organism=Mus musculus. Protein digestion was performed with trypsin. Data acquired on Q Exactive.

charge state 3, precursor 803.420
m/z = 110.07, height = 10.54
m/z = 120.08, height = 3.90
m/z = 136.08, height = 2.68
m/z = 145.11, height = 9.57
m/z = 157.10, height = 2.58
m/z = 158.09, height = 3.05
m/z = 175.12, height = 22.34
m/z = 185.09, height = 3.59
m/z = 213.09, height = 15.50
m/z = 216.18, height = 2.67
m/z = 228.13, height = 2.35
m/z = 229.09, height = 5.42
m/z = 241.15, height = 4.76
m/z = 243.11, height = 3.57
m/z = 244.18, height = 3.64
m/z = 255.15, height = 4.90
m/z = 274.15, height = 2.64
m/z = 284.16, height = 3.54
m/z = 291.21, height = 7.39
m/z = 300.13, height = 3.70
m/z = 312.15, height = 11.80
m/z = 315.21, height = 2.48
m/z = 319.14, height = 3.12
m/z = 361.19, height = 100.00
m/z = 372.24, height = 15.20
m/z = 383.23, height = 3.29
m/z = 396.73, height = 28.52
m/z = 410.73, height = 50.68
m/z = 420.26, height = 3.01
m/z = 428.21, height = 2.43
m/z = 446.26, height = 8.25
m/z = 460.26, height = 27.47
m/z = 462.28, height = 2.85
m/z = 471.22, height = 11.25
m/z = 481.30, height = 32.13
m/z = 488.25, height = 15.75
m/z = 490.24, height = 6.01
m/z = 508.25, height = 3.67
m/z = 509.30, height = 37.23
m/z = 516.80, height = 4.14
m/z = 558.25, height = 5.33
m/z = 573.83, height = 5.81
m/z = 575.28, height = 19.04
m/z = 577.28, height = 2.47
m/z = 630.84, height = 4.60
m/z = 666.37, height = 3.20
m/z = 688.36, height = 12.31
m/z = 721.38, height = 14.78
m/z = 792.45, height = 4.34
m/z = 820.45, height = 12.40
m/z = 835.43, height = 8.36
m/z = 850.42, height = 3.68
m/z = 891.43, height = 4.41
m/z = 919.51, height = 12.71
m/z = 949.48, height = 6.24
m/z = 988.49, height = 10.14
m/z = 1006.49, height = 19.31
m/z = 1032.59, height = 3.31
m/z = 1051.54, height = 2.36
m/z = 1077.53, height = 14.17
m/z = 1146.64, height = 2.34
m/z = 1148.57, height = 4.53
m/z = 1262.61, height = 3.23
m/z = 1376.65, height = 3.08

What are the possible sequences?
* [+144.1021]-VAGHPDVVINNAAGNFISPSER [high, 99%]

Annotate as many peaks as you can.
{"361.19": "b6++", "410.73": "b7++", "509.30": "b4", "481.30": "a4", "460.26": "b8++", "175.12": "y1", "1006.49": "y9", "575.28": "y5", "488.25": "y4", "213.09": "internal PD", "372.24": "b3", "721.38": "b6", "1077.53": "y10", "919.51": "b8", "820.45": "b7", "688.36": "y6", "312.15": "internal PDV", "471.22": "y4-NH3", "110.07": "imm H", "988.49": "y9-H2O", "145.11": "intact tag", "835.43": "y7", "949.48": "y8", "573.83": "b10++", "229.09": "internal NN", "558.25": "y5-NH3", "255.15": "b4++", "630.84": "b11++", "1148.57": "y11", "792.45": "a7", "516.80": "b9++", "120.08": "imm F", "300.13": "internal NNA", "244.18": "b1", "185.09": "internal SP", "243.11": "internal AGN", "1032.59": "b9", "1262.61": "y12", "666.37": "b12++", "319.14": "internal GNF", "1376.65": "y13", "158.09": "y1-NH3", "216.18": "a1", "157.10": "internal SP-CO", "315.21": "b2", "228.13": "internal IN", "1146.64": "b10"}

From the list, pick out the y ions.
y1, y4, y5, y6, y7, y8, y9, y10, y11, y12 and y13.

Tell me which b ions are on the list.
b1, b2, b3, b4, b6, b7, b8, b9, b10, b11 and b12.

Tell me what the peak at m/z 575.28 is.
That peak, m/z 575.28, is y5: the last 5 residues (SPSER), charge 1+.

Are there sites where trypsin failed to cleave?
Zero.